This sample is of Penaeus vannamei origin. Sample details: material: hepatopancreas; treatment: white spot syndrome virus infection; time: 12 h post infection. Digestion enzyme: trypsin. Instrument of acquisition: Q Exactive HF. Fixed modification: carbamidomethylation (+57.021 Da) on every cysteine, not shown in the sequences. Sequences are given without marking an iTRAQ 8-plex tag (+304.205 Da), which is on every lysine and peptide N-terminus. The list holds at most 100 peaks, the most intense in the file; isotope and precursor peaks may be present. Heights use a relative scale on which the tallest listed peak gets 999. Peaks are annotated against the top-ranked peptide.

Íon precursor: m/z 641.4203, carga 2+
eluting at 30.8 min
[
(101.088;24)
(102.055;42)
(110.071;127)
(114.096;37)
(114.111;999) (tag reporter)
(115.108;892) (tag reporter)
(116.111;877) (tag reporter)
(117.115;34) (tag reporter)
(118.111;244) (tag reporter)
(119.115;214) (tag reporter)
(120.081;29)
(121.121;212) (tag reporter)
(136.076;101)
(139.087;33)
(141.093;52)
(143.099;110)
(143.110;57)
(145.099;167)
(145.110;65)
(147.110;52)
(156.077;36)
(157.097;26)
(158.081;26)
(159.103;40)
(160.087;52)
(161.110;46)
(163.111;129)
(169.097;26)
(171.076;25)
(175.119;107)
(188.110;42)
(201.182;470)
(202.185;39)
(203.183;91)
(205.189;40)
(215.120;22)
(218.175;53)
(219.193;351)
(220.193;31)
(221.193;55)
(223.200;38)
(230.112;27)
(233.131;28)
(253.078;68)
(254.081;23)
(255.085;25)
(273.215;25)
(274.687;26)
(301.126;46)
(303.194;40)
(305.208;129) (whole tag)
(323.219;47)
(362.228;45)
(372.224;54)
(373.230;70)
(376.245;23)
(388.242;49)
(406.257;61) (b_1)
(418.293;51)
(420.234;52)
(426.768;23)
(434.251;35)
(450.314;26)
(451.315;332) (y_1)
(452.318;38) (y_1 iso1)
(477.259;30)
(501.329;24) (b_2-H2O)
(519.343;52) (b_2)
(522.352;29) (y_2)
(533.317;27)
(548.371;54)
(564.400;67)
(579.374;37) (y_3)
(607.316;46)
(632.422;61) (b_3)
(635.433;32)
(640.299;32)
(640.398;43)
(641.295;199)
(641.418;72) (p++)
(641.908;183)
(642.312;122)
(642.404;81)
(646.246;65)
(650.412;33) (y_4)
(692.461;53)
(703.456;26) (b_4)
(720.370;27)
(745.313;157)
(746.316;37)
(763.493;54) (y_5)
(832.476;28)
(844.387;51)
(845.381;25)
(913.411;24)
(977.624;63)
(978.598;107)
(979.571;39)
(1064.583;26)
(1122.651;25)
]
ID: TILAGAK
Reliability: probable, 90%
Mods: only the fixed ones; Chemical formula: C44[13C]14H104N14[15N]2O15; Monoisotopic mass: 1280.8277 Da; Explained intensity: 47%; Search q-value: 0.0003; Observed mass: 1280.826 Da; Order not shown by the fragments: none